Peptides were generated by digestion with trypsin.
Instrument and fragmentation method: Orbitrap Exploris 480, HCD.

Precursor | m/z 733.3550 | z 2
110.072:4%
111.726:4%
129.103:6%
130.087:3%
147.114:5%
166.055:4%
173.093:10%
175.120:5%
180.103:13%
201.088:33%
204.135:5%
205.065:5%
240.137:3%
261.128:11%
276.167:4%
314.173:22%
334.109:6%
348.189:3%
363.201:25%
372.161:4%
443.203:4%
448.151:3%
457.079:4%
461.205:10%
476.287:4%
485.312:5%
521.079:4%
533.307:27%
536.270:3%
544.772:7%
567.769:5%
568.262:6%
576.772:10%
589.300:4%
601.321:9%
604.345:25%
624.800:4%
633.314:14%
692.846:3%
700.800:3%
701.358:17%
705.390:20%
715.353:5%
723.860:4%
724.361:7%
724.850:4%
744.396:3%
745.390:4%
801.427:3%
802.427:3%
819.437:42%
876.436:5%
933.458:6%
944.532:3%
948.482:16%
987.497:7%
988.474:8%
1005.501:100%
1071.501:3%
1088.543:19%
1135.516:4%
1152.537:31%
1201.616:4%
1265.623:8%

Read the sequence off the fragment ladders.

Taking the precursor at m/z 733.3550 with its charge of 2+, we get a neutral mass of 1464.695 Da.

The y ions, taken from the C-terminus, build up from water plus a proton (19.018):
y1 175.120: +156.102 = R
y2 276.167: +101.047 = T
y3 363.201: +87.034 = S
y4 476.287: +113.086 = L/I
y5 533.307: +57.020 = G
y6 604.345: +71.038 = A
y7 705.390: +101.045 = T
y8 819.437: +114.047 = N
y9 948.482: +129.045 = E
y10 1005.501: +57.019 = G
y11 1152.537: +147.036 = M(+15.99)
y12 1265.623: +113.086 = L/I
Gap between the last y ion and the whole peptide (MH+): 200.08 = possibly A + E, or C + P (order not shown)

The b series goes from the N-terminus, and its starting value is a proton (1.007):
b2 201.088: +200.081 = possibly A + E, or C + P (order not shown)
b3 314.173: +113.085 = L/I
b4 461.205: +147.032 = M(+15.99)

Partial sequence: {200.081}LM[+15.9949]GENTAGLSTR. Mass does not tell L from I, so L stands for either.

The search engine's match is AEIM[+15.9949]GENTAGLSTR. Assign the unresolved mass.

AE accounts for the 200.081 gap (calc. 200.080).
Calculated mass 1464.688 Da; observed 1464.695 Da.

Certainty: 99%
Peak identities: [(175.120, "y1"), (276.167, "y2"), (363.201, "y3"), (476.287, "y4"), (533.307, "y5"), (604.345, "y6"), (705.390, "y7"), (819.437, "y8"), (948.482, "y9"), (1005.501, "y10"), (1152.537, "y11"), (576.772, "y11++"), (1265.623, "y12"), (633.314, "y12++"), (201.088, "b2"), (314.173, "b3"), (461.205, "b4"), (801.427, "y8-H2O"), (987.497, "y10-H2O"), (988.474, "y10-NH3"), (1088.543, "y11-CH4SO"), (1135.516, "y11-NH3"), (544.772, "y11-CH4SO++"), (567.769, "y11-H2O++"), (568.262, "y11-NH3++"), (1201.616, "y12-CH4SO"), (624.800, "y12-NH3++"), (443.203, "b4-H2O"), (173.093, "a2"), (701.358, "parent-CH4SO++"), (205.065, "internal-M[+15.9949]G"), (261.128, "internal-IM[+15.9949]"), (334.109, "internal-M[+15.9949]GE"), (448.151, "internal-M[+15.9949]GEN")]